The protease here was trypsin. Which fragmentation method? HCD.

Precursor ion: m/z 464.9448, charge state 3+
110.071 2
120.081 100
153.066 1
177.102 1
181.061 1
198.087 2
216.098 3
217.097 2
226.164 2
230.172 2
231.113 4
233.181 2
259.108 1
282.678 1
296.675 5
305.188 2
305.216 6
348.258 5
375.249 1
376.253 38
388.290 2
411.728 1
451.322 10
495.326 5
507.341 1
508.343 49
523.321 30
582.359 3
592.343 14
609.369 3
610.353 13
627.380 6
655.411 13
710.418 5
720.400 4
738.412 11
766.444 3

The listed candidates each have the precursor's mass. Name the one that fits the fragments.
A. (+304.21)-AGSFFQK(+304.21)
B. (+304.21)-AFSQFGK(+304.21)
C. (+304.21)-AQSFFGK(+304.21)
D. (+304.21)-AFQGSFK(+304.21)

B; (+304.21)-AFSQFGK(+304.21).

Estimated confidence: very high, 98%
Fragment ions: 451.322 = y1+, 226.164 = y1++, 508.343 = y2+, 655.411 = y3+, 376.253 = b1+, 523.321 = b2+, 610.353 = b3+, 738.412 = b4+, 766.444 = y4-NH3+, 592.343 = b3-H2O+, 720.400 = b4-H2O+, 348.258 = a1+, 495.326 = a2+, 582.359 = a3+, 710.418 = a4+, 198.087 = internal-SQ-H2O, 216.098 = internal-SQ, 120.081 = Imm-F, 305.216 = intact tag